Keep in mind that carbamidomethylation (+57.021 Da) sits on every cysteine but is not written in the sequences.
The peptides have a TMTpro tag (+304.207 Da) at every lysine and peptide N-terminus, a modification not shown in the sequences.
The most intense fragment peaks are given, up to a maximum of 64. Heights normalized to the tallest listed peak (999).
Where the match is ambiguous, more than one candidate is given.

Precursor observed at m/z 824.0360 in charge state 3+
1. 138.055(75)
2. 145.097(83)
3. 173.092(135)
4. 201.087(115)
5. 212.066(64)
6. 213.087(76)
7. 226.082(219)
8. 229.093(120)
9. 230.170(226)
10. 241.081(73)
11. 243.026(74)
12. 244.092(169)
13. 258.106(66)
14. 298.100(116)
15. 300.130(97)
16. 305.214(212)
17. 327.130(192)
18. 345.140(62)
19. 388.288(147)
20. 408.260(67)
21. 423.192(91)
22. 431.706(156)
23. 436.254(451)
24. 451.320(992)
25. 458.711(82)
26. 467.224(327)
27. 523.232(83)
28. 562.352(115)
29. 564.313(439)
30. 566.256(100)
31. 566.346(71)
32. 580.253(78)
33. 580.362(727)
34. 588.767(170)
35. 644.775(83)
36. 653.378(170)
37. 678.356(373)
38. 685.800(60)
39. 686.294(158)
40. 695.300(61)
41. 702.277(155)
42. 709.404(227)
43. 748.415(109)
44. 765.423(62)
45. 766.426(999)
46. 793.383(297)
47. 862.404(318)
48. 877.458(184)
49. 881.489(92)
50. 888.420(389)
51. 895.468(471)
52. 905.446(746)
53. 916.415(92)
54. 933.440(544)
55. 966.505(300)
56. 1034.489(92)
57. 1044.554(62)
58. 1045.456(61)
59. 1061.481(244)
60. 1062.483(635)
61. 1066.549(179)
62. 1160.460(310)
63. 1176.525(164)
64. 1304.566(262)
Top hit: MQNDS[Phospho]AENETAEGEEK
Confidence: almost certain
Formula: C84[13C]14H159N22[15N]4O43PS
Monoisotopic mass: 2469.0864 Da
Mass error: -0.1 ppm
Explained intensity: 63%
Backbone bonds with an ion: 11 of 15
Order not shown by the fragments: S5-E7, N8-T10
Peak labels:
1. 138.055(75) (?)
2. 145.097(83) (TA-CO internal)
3. 173.092(135) (TA internal)
4. 201.087(115) (AE internal)
5. 212.066(64) (?)
6. 213.087(76) (?)
7. 226.082(219) (EN-H2O internal)
8. 229.093(120) (?)
9. 230.170(226) (?)
10. 241.081(73) (?)
11. 243.026(74) (?)
12. 244.092(169) (EN internal)
13. 258.106(66) (AEG internal)
14. 298.100(116) (?)
15. 300.130(97) (?)
16. 305.214(212) (intact tag)
17. 327.130(192) (NET-H2O internal)
18. 345.140(62) (NET internal)
19. 388.288(147) (?)
20. 408.260(67) (a1)
21. 423.192(91) (?)
22. 431.706(156) (?)
23. 436.254(451) (b1)
24. 451.320(992) (y1)
25. 458.711(82) (?)
26. 467.224(327) (?)
27. 523.232(83) (?)
28. 562.352(115) (y2-H2O)
29. 564.313(439) (b2)
30. 566.256(100) (?)
31. 566.346(71) (?)
32. 580.253(78) (?)
33. 580.362(727) (y2)
34. 588.767(170) (?)
35. 644.775(83) (?)
36. 653.378(170) (?)
37. 678.356(373) (b3)
38. 685.800(60) (?)
39. 686.294(158) (?)
40. 695.300(61) (?)
41. 702.277(155) (?)
42. 709.404(227) (y3)
43. 748.415(109) (y4-H2O)
44. 765.423(62) (?)
45. 766.426(999) (y4)
46. 793.383(297) (b4)
47. 862.404(318) (b5-H3PO4)
48. 877.458(184) (y5-H2O)
49. 881.489(92) (?)
50. 888.420(389) (?)
51. 895.468(471) (y5)
52. 905.446(746) (?)
53. 916.415(92) (?)
54. 933.440(544) (b6-H3PO4)
55. 966.505(300) (y6)
56. 1034.489(92) (?)
57. 1044.554(62) (?)
58. 1045.456(61) (?)
59. 1061.481(244) (?)
60. 1062.483(635) (b7-H3PO4)
61. 1066.549(179) (?)
62. 1160.460(310) (b7)
63. 1176.525(164) (b8-H3PO4)
64. 1304.566(262) (?)

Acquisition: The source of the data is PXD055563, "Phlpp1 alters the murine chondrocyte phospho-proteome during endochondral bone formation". Taxonomy: Mus musculus. The digesting enzyme was trypsin. Instrument of acquisition: Orbitrap Fusion Lumos.